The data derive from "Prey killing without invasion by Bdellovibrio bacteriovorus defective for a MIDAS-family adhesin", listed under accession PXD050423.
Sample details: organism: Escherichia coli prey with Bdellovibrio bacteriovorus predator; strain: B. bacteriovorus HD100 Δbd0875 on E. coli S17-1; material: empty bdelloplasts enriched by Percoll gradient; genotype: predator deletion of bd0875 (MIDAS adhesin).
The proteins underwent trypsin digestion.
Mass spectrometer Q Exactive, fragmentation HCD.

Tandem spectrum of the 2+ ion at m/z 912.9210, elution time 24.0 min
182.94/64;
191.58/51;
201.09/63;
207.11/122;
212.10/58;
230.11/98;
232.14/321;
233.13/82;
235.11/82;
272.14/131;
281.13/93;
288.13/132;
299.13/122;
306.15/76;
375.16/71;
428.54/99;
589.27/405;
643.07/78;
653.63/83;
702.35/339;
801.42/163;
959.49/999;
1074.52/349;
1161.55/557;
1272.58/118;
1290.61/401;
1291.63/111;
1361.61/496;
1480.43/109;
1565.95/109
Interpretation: SAASFAESDGTVINNEGR
Conf.: firm
Modifications: none | Backbone bonds with an ion: 10 of 17 | Cleavage: one end was not made by the enzyme
Peak annotations: [(201.09, "int AE"), (207.11, "int SF-CO"), (212.10, "b3-H2O"), (230.11, "b3"), (232.14, "y2"), (235.11, "int SF"), (288.13, "int ASF-H2O"), (299.13, "b4-H2O"), (306.15, "int ASF"), (589.27, "y5"), (702.35, "y6"), (801.42, "y7"), (959.49, "y9"), (1074.52, "y10"), (1161.55, "y11"), (1272.58, "y12-H2O"), (1290.61, "y12"), (1361.61, "y13")]